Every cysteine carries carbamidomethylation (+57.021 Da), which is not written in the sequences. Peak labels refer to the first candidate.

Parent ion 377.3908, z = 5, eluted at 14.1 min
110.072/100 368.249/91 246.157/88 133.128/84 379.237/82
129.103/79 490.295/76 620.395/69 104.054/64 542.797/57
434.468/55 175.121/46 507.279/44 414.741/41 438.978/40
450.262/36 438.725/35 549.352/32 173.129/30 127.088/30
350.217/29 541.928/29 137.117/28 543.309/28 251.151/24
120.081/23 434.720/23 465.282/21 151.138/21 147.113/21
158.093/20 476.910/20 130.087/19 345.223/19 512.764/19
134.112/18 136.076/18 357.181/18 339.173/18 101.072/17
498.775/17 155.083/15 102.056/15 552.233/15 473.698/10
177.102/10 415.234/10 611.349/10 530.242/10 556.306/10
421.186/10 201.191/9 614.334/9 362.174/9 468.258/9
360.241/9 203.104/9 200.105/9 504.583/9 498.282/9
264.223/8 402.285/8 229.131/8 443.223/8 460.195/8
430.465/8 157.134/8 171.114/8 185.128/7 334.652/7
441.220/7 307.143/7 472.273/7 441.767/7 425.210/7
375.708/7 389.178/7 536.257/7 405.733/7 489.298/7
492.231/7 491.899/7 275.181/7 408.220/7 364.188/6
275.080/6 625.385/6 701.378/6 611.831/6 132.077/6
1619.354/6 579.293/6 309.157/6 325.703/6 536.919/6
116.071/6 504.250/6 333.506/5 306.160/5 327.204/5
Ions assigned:
175.12 → y1 +R
246.16 → y2 +A
345.22 → y3 +V
350.22 → y6^2 +RPT
414.74 → y7^2 +E
450.26 → y8^2 +A
507.28 → y9^2 +N
542.80 → y10^2 +A
541.93 → y14^3
158.09 → y1-NH3
229.13 → y2-NH3
405.73 → y7-H2O^2
498.28 → y9-H2O^2
101.07 → immonium Q
102.06 → immonium E
104.05 → immonium M
110.07 → immonium H
Interpretation: MKNCQHANAERPTVAR (almost certain)
Modifications: only the fixed ones
Formula: C75H127N29O24S2
Explained intensity: 30%
Residues whose order the peaks leave open: M1-K2, N3-H6, R11-T13

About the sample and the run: The sample analysed here came from Homo sapiens. The sample: extract: whole proteome; method: triplex SILAC (light/medium/heavy), basic reversed-phase fractionation, Q Exactive; silac mix: light DMSO, medium lenalidomide 1 uM, heavy lenalidomide 10 uM; fraction: 14. Proteins were proteolysed with trypsin. Which fragmentation method? HCD.